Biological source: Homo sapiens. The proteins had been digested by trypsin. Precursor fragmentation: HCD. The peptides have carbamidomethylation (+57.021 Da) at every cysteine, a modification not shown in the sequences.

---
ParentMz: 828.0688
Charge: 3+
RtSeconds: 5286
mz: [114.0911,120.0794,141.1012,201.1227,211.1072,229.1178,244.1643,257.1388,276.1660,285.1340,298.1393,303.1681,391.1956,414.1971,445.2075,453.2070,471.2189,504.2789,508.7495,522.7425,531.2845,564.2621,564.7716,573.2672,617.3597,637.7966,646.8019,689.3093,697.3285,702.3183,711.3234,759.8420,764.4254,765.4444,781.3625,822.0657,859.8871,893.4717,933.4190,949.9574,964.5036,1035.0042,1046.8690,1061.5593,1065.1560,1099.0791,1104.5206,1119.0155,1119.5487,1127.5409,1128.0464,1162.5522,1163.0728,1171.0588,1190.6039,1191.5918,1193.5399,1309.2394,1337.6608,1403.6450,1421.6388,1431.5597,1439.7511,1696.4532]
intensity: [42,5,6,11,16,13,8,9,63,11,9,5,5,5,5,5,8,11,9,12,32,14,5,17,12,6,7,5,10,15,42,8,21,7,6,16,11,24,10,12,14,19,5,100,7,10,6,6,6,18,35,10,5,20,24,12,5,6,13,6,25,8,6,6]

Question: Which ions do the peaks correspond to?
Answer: 114.09 is a1; 120.08 is immonium F; 201.12 is a2; 211.11 is b2-H2O; 229.12 is b2; 276.17 is y2; 298.14 is int(EPA); 391.20 is y3; 414.20 is b4; 445.21 is b9-H2O^2; 453.21 is b5-H2O; 471.22 is b5; 504.28 is y4; 522.74 is b10^2; 531.28 is y9^2; 564.26 is b11-H2O^2; 573.27 is b11^2; 617.36 is y5; 637.80 is b12-H2O^2; 646.80 is b12^2; 702.32 is b13-H2O^2; 711.32 is b13^2; 759.84 is b14^2; 764.43 is y6; 822.07 is p-H2O^3; 859.89 is b16^2; 893.47 is y7; 933.42 is b17^2; 949.96 is y16^2; 964.50 is y8; 1035.00 is y18^2; 1061.56 is y9; 1119.02 is y20-NH3^2; 1127.54 is y20^2; 1128.05 is y20^2 isotope; 1162.55 is y21-NH3^2; 1171.06 is y21^2; 1190.60 is y10; 1337.66 is y11; 1403.65 is b13-H2O; 1421.64 is b13

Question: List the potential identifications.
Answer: (ac)-VSGQGLHEGHTFEPAEFIIDTR
P(correct): 99%

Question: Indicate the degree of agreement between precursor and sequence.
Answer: The m/z calculates to 828.0714, so the error is -3.2 ppm.

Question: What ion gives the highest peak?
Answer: m/z: 1061.5593 | Ion: y9 | Description: the last 9 residues (PAEFIIDTR), charge 1+

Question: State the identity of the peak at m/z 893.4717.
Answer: The peak at m/z 893.4717 is the ion y7, which here means the last 7 residues (EFIIDTR), charge 1+.

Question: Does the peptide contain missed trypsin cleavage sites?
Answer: None present.